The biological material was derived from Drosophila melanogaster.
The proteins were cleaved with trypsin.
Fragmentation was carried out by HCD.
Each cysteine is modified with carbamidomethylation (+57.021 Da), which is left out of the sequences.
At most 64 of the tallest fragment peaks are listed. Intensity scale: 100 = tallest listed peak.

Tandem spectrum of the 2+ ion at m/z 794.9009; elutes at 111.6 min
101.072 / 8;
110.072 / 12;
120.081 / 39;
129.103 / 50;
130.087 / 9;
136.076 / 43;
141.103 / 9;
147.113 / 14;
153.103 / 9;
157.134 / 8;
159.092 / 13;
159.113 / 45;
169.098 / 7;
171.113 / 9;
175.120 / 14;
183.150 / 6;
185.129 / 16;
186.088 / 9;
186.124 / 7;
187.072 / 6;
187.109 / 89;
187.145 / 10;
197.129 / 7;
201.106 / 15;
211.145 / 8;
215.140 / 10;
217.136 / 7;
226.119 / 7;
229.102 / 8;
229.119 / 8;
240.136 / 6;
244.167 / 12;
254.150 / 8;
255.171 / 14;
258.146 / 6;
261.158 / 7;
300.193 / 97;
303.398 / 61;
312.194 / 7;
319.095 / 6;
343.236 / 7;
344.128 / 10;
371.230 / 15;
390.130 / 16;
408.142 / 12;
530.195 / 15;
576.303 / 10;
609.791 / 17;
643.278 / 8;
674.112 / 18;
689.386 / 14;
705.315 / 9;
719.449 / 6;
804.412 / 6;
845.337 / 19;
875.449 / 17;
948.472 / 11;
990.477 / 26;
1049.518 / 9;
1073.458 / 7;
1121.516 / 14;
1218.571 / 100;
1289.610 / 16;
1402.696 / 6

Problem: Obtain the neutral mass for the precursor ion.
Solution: Multiplying (m/z − 1.00728) by 2 gives a neutral mass of 1587.787 Da.

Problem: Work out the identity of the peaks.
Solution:
1218.571: y11
300.193: b3
187.109: b2
129.103: y1-H2O
159.113: a2
990.477: y9
875.449: y8
609.791: y11++
185.129: int. LA
1289.610: y12
201.106: int. PM-CO
530.195: int. PMDAD
371.230: b4
689.386: y6
147.113: y1
1121.516: y10
344.128: int. PMD
576.303: y5
130.087: y1-NH3
229.119: int. DL
157.134: int. LA-CO
229.102: int. PM
643.278: int. PMDADL
261.158: y2
169.098: b2-H2O
343.236: a4
804.412: y7
1402.696: y13
187.072: int. DA

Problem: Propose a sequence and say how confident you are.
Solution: SVLAPMDADLSDLNK
Confidence: 0.99

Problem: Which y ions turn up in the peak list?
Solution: y1, y2, y5, y6, y7, y8, y9, y10, y11, y12 and y13.

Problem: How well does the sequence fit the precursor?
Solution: Against the calculated m/z of 794.8980, the error is +3.7 ppm.